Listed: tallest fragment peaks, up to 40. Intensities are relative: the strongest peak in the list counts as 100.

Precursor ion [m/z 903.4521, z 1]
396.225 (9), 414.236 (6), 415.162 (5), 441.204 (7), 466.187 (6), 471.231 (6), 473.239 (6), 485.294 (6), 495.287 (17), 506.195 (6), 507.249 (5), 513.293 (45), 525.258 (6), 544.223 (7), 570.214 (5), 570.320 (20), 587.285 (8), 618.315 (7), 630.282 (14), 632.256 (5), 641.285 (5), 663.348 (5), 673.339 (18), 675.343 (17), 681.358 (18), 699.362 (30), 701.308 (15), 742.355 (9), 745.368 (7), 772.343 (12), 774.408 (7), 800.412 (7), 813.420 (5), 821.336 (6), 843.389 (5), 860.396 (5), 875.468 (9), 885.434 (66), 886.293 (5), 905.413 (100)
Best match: EVGKVGEW
How sure: 99%
Runners-up: -
Mass error: -5.5 ppm | Share of listed intensity explained: 44% | Bond coverage: 7 of 7
Marked peaks: 396.225 -> b4-H2O, 414.236 -> b4, 495.287 -> b5-H2O, 513.293 -> b5, 570.320 -> b6, 618.315 -> y5, 675.343 -> y6, 681.358 -> b7-H2O, 699.362 -> b7, 774.408 -> y7, 885.434 -> parent-H2O

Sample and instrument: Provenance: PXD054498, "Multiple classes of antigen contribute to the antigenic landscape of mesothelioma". Sample source (organism): Homo sapiens. Conditions of this sample: material: pleural effusion cells; clinical group: epithelioid malignant pleural mesothelioma; extract: HLA class I peptides (W6/32 immunoprecipitation). Proteolytic digestion was not part of the sample preparation. The peptides were measured on Bruker Daltonics timsTOF series.